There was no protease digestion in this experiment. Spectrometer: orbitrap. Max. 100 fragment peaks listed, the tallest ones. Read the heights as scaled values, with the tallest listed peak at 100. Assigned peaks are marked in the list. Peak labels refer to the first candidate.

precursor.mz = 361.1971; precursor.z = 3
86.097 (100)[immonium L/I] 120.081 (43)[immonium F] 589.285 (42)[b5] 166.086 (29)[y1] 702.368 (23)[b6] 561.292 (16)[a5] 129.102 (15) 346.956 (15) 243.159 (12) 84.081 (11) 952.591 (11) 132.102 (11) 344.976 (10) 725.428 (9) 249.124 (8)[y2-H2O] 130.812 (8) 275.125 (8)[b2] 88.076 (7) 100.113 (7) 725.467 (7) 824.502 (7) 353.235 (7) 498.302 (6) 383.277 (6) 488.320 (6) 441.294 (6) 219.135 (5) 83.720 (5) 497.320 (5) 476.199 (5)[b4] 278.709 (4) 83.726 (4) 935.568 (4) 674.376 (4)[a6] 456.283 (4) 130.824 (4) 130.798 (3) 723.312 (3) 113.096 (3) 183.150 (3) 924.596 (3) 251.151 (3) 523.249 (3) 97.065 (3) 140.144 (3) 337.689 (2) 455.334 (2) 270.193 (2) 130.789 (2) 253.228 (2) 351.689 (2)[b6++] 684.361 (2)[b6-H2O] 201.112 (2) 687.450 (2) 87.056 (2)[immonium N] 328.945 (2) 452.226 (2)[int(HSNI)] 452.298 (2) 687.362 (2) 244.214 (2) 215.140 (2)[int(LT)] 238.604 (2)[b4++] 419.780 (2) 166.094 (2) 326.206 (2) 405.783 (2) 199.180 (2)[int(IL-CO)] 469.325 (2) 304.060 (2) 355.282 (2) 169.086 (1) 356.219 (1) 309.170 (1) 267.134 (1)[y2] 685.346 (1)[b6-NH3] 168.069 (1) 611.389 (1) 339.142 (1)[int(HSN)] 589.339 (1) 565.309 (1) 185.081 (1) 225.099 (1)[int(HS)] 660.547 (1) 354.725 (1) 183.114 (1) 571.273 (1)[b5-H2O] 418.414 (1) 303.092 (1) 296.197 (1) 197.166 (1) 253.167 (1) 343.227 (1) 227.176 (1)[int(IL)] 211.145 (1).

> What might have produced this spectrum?
HHSNILLTF (99%)

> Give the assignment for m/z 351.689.
The m/z 351.689 peak is b6++, meaning the first 6 residues (HHSNIL), charge 2+.